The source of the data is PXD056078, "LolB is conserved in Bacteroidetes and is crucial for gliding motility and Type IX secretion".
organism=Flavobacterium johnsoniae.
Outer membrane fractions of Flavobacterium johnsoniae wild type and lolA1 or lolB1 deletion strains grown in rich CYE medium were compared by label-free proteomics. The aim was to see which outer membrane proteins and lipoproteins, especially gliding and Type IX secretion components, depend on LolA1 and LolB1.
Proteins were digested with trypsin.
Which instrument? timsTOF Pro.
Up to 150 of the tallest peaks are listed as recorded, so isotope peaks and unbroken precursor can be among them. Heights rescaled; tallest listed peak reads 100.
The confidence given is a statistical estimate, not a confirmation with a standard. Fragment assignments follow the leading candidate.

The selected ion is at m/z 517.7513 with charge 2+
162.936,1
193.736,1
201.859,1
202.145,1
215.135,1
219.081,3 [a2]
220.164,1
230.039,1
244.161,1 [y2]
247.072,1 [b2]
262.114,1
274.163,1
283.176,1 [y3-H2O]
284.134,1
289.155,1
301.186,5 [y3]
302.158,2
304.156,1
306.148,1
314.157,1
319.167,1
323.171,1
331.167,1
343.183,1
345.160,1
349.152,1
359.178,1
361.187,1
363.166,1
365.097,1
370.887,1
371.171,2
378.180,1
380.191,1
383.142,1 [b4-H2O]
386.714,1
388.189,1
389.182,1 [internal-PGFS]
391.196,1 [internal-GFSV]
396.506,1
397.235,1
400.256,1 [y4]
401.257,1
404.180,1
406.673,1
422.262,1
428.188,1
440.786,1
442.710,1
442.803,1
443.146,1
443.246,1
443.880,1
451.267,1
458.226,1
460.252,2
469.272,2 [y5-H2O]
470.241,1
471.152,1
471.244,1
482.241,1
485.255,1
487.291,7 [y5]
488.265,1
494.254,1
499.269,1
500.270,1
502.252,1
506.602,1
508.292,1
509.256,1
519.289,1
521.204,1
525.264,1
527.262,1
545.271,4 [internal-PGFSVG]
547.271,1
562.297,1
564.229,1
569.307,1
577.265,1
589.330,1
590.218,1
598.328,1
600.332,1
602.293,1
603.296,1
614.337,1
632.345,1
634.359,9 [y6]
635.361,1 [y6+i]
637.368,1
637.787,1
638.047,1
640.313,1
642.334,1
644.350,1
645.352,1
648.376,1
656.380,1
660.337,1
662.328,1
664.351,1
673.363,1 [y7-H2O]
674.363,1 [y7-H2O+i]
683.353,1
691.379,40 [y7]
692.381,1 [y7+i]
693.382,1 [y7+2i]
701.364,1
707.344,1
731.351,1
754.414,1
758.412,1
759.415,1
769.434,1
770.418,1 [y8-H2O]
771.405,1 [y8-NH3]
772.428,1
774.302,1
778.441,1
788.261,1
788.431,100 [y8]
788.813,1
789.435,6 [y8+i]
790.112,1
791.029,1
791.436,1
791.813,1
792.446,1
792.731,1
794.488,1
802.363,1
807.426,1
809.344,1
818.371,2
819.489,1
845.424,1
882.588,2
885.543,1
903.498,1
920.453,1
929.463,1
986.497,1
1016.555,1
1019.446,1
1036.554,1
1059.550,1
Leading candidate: DMPGFSVGPK
Chance of being right: 99%
Modifications: none
Error: -2.1 ppm
Matched intensity: 82%
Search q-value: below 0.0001
Species: Flavobacterium johnsoniae
Neutral mass: 1033.488 Da